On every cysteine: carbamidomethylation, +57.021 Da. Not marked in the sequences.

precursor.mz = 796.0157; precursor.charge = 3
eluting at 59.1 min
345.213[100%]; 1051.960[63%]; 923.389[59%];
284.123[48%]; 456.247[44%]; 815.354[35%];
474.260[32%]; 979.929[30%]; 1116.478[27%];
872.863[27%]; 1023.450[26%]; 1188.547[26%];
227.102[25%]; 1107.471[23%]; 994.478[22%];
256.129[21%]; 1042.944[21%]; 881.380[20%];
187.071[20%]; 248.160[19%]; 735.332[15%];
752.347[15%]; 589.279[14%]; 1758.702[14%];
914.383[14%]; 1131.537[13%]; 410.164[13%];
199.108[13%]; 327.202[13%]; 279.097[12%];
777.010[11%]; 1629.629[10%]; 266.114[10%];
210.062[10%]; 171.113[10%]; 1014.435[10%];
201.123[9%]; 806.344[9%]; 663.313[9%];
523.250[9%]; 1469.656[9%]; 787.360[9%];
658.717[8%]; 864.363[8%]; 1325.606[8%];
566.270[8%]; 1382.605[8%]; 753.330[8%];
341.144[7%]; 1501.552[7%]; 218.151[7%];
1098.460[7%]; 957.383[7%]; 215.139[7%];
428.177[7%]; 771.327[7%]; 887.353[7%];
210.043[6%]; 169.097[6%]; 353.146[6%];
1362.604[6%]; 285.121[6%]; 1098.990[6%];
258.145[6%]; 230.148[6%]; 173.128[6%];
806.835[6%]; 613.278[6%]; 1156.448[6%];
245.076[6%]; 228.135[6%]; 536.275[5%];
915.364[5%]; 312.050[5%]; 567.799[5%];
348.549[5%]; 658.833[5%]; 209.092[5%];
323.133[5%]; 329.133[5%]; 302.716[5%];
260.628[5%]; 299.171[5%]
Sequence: GPEGSLTDCSGHGHLEYDEPTK 0.99
Modified residues: only the fixed ones | Elemental formula: C99H148N28O39S | Share of listed intensity explained: 83% | Cleavages seen: 19 of 21 | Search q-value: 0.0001 | Protein match: EGF-like domain-containing protein (kola-5, Q9XUF9) | Location: 1068-1089 | Taxon: Caenorhabditis elegans | Neutral mass: 2385.025 Da
Peak annotations:
  248.160 y2+
  345.213 y3+
  474.260 y4+
  589.279 y5+
  752.347 y6+
  881.380 y7+
  994.478 y8+
  1131.537 y9+
  566.270 y9++
  1188.547 y10+
  1325.606 y11+
  663.313 y11++
  1469.656 y13+
  735.332 y13++
  815.354 y14++
  872.863 y15++
  923.389 y16++
  979.929 y17++
  1023.450 y18++
  1051.960 y19++
  1116.478 y20++
  777.010 y21+++
  284.123 b3+
  341.144 b4+
  428.177 b5+
  753.330 b15++
  230.148 y2-H2O+
  327.202 y3-H2O+
  456.247 y4-H2O+
  864.363 y7-NH3+
  806.344 y14-H2O++
  806.835 y14-NH3++
  914.383 y16-H2O++
  1014.435 y18-H2O++
  1042.944 y19-H2O++
  1107.471 y20-H2O++
  266.114 b3-H2O+
  323.133 b4-H2O+
  410.164 b5-H2O+
  523.250 b6-H2O+
  256.129 a3+
  171.113 int. PT-CO
  173.128 int. SL-CO
  187.071 int. EG
  199.108 int. PT
  201.123 int. SL
  209.092 int. PE-H2O
  215.139 int. LT
  227.102 int. PE
  245.076 int. DE
  258.145 int. GSL
  279.097 int. YD

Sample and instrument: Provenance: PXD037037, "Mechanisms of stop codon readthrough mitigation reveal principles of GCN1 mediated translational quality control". The study's record names Caenorhabditis elegans and Homo sapiens. Cleaved with trypsin. Fragmentation was carried out by HCD, with Q Exactive HF as the instrument.